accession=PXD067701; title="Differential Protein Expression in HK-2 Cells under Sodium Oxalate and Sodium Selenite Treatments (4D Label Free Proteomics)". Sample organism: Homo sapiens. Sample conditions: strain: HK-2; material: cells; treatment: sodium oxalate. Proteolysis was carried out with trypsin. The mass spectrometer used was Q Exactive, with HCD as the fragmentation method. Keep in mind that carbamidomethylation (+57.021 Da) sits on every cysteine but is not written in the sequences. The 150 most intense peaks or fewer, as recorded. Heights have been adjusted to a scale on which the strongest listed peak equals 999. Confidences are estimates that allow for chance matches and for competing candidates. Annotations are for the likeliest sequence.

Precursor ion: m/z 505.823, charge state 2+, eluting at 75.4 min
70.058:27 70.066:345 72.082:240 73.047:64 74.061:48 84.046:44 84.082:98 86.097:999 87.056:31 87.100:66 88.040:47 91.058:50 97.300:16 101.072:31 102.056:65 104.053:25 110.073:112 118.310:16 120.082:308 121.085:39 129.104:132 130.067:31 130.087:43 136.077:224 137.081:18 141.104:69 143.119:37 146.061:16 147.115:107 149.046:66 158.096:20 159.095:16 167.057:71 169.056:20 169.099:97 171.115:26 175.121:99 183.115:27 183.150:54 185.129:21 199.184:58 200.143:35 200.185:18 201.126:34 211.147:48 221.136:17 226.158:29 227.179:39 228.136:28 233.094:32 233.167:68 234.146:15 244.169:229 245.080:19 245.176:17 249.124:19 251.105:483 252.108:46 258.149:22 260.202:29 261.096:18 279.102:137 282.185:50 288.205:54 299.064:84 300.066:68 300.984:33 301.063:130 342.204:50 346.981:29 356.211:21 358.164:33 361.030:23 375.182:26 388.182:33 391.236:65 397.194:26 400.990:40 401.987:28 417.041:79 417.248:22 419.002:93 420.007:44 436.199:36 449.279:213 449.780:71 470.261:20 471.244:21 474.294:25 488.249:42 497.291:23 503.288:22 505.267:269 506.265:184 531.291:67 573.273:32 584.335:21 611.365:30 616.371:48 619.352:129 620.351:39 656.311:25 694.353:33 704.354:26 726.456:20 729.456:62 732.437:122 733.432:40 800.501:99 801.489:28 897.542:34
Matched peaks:
y1 147.115
y2 260.202
y4 503.288
y5 616.371
y6 729.456
y7 800.501
y8 897.542
y8²⁺ 449.279
b2 211.147
b3 282.185
y1-H2O 129.104
y1-NH3 130.087
b7-H2O 733.432
a2 183.150
immonium P 70.066
immonium E-H2O 84.046
immonium K-NH3 84.082
immonium L/I 86.097
immonium N 87.056
immonium E 102.056
immonium L/I isotope 87.100
y8²⁺ isotope 449.780
Plausible peptides: {"LPALLENLK": "probable"}
PTMs: none
Formula: C47H83N11O13
Backbone bonds with an ion: 7 of 8
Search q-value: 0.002
Source protein: Transferrin receptor protein 1 (TFRC, P02786)
Organism: Homo sapiens
Specificity: one end was not made by the enzyme